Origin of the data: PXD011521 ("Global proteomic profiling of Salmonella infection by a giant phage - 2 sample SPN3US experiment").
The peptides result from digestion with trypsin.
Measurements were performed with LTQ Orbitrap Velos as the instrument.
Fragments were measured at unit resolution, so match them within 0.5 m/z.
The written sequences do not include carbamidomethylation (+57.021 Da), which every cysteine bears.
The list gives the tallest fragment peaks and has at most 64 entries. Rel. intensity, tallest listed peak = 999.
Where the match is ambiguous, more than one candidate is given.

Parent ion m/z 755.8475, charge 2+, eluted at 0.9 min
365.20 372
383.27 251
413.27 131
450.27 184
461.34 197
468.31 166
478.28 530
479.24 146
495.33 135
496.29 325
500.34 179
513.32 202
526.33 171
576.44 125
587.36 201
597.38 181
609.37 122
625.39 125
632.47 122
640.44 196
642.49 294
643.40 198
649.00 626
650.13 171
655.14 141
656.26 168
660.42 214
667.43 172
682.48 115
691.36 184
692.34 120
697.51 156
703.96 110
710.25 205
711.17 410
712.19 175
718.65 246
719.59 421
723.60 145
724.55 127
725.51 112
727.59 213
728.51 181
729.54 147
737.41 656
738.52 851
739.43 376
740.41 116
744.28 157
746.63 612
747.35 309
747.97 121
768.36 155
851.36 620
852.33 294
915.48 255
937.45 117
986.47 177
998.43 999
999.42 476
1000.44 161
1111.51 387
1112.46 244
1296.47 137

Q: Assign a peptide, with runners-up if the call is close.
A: TLGQLFCDDSAQR, probability 0.99

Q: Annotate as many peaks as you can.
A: y8 998.43; y11++ 649.00; y7 851.36; precursor-H2O++ 746.63; y8 M+1 999.42; y9 1111.51; b5-NH3 496.29; y7 M+1 852.33; b4-NH3 383.27; y9 M+1 1112.46; b6 660.42; b5 513.32; y4 461.34; y6 691.36; y11 1296.47; b5-H2O 495.33; y5 576.44

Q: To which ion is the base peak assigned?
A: Peak at m/z 998.43, assigned y8: the last 8 residues (FCDDSAQR), charge 1+.

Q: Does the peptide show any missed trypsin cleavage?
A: Zero.